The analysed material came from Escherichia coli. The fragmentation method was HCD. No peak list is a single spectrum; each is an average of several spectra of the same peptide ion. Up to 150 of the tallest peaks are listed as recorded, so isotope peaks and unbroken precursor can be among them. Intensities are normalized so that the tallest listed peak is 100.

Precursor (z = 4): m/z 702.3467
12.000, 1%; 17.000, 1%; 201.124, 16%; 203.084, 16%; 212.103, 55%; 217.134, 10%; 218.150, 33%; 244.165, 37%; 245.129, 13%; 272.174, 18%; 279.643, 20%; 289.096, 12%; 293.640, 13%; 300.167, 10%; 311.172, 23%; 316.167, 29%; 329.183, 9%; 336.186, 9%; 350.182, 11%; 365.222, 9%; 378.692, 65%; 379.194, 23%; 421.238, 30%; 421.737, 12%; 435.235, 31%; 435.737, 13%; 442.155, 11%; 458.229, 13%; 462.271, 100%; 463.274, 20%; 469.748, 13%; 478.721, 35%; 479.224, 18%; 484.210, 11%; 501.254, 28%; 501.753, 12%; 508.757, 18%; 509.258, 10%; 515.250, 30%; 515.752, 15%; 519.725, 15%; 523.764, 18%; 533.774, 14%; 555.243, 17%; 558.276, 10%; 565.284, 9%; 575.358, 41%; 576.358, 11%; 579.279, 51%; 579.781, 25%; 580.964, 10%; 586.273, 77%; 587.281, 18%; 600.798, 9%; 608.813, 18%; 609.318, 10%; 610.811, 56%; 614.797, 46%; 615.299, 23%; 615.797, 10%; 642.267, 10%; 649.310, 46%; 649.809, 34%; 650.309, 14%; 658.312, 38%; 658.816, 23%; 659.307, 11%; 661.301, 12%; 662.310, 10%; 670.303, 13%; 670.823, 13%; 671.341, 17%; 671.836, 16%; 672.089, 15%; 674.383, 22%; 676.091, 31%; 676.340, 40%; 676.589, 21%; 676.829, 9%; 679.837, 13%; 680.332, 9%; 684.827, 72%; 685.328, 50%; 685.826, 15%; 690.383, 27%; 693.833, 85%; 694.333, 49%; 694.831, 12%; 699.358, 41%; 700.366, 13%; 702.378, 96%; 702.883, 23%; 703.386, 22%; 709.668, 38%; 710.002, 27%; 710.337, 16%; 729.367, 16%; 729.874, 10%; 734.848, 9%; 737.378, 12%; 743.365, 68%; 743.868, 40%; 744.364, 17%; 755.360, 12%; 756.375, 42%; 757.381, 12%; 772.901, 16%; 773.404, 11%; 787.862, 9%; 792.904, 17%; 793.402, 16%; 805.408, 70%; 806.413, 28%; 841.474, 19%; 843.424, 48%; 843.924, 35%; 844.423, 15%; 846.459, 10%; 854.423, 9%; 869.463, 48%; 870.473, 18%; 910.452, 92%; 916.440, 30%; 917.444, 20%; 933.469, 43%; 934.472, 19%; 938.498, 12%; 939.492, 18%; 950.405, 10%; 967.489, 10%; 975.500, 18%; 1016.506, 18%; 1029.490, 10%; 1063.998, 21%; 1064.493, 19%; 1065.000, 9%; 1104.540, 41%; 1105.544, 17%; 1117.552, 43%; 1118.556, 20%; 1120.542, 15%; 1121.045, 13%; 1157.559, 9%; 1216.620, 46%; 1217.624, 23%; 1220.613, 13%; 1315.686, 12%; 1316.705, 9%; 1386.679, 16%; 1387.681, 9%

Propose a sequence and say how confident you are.
YREHLGLC[Carbamidomethyl]QASAVVMT[Carbamidomethyl]QDDLPFAK
Confidence: 0.99

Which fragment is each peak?
y2-NH3	201.124
internal PF-CO	217.134
y2	218.150
internal PF	245.129
internal C[Carbamidomethyl]Q	289.096
b4++	293.640
internal PFA	316.167
internal ASAV	329.183
b5++	350.182
y3	365.222
b6++	378.692
b6++ M+1	379.194
b7++	435.235
b7++ M+1	435.737
y8-H2O++	458.229
y4	462.271
y4 M+1	463.274
b8++	515.250
b8++ M+1	515.752
a4	558.276
y5	575.358
y5 M+1	576.358
b9++	579.279
b9++ M+1	579.781
b4	586.273
b4 M+1	587.281
b10++	614.797
b10++ M+1	615.299
b10++ M+2	615.797
b11-H2O++	649.310
b11-H2O++ M+1	649.809
b11-H2O++ M+2	650.309
b11++	658.312
b11++ M+1	658.816
b11++ M+2	659.307
b12-H2O++	684.827
b12-H2O++ M+1	685.328
b12-H2O++ M+2	685.826
y6	690.383
b12++	693.833
b12++ M+1	694.333
b12++ M+2	694.831
b5	699.358
b5 M+1	700.366
b13-NH3++	734.848
y13-H2O++	737.378
b13++	743.365
b13++ M+1	743.868
b13++ M+2	744.364
b6	756.375
b6 M+1	757.381
b14++	792.904
b14++ M+1	793.402
y7	805.408
y7 M+1	806.413
a7	841.474
b7	869.463
b7 M+1	870.473
y8-NH3	916.440
y8-NH3 M+1	917.444
y8	933.469
y8 M+1	934.472
b8	1029.490
b9	1157.559

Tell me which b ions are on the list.
b4, b5, b6, b7, b8, b9, b10, b11, b12, b13 and b14.

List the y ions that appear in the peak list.
y2, y3, y4, y5, y6, y7 and y8.